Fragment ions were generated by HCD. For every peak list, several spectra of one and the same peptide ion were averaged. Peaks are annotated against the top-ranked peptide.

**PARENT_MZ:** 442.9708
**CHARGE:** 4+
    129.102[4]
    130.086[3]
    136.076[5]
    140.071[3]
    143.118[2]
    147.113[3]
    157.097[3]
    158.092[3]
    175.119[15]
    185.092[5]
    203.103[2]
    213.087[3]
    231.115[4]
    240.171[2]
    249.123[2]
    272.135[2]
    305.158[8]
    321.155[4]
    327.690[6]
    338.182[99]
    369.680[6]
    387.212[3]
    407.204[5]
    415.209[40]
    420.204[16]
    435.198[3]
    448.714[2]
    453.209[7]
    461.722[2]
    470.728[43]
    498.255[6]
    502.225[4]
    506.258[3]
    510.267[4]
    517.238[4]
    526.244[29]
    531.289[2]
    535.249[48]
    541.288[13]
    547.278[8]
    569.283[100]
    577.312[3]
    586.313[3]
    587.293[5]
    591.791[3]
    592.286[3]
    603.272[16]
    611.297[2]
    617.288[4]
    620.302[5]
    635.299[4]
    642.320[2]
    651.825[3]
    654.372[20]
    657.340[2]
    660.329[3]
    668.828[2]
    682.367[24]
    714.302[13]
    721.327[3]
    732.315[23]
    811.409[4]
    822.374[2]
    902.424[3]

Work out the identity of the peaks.
175.119 y1 +R; 338.182 y2 +Y; 453.209 y3 +N[Deamidated]; 305.158 y4²⁺ +R; 369.680 y5²⁺ +E; 420.204 y6²⁺ +T; 470.728 y7²⁺ +T; 535.249 y8²⁺ +E; 591.791 y9²⁺ +I; 620.302 y10²⁺ +G; 668.828 y11²⁺ +P; 498.255 y12³⁺ +R; 547.278 y13³⁺ +F; 587.293 b5; 158.092 y1-NH3; 321.155 y2-NH3; 435.198 y3-H2O; 592.286 y4-NH3; 721.327 y5-NH3; 822.374 y6-NH3; 461.722 y7-H2O²⁺; 526.244 y8-H2O²⁺; 611.297 y10-H2O²⁺; 569.283 b5-H2O; 682.367 b6-H2O; 811.409 b7-H2O; 249.123 a2; 185.092 TT-H2O internal; 203.103 TT internal; 272.135 RN[Deamidated] internal; 502.225 TERN[Deamidated] internal; 136.076 imm Y

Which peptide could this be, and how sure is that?
EFRPGIETTERN[Deamidated]YR
ID confidence: 99%
Not ruled out: none

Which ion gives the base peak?
You are looking at b5-H2O at m/z 569.283, which corresponds to the first 5 residues (EFRPG), charge 1+ after loss of water.

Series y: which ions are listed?
y1, y2, y3, y4, y5, y6, y7, y8, y9, y10, y11, y12 and y13.

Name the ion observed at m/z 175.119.
m/z 175.119 is identified as y1, representing the last residue (R), charge 1+.

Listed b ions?
b5.